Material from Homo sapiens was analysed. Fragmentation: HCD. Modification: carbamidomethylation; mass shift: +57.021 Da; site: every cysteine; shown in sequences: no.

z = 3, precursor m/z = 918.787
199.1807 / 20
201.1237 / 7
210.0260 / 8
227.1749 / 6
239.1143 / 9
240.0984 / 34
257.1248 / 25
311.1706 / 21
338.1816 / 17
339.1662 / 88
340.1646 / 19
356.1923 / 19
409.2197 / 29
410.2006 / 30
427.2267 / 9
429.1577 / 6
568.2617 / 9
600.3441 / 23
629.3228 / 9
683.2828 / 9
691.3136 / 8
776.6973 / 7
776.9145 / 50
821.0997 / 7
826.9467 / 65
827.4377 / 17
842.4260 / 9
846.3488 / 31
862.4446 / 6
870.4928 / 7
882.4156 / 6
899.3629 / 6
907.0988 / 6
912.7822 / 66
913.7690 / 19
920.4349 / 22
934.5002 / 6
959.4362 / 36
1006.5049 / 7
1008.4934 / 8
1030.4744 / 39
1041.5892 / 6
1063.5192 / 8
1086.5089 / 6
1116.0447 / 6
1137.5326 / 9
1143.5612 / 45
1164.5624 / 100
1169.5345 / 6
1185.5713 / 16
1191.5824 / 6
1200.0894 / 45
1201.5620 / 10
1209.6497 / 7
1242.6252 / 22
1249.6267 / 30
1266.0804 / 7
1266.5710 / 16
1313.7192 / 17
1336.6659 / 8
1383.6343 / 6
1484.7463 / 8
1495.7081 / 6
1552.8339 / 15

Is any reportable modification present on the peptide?
Yes, list deamidation on Q22.

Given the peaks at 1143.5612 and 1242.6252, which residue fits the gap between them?
The spacing of 99.0640 matches valine (V), whose residue mass is 99.0684.

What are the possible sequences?
#1 QQVAPTDDETGKELVLALYDYQ[Deamidated]EK (0.99)

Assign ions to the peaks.
1164.5624 -> y20^2, 339.1662 -> b3-NH3, 912.7822 -> p-H2O^3, 1143.5612 -> y9, 1200.0894 -> y21^2, 1030.4744 -> y8, 959.4362 -> y7, 240.0984 -> b2-NH3, 846.3488 -> y6, 1249.6267 -> y22^2, 410.2006 -> b4-NH3, 409.2197 -> b4-H2O, 257.1248 -> b2, 1242.6252 -> y10, 356.1923 -> b3, 338.1816 -> b3-H2O, 568.2617 -> y4, 427.2267 -> b4, 239.1143 -> b2-H2O, 683.2828 -> y5, 1484.7463 -> y12, 691.3136 -> b13-H2O^2, 1191.5824 -> y21-NH3^2, 1116.0447 -> y19^2, 1495.7081 -> b14-NH3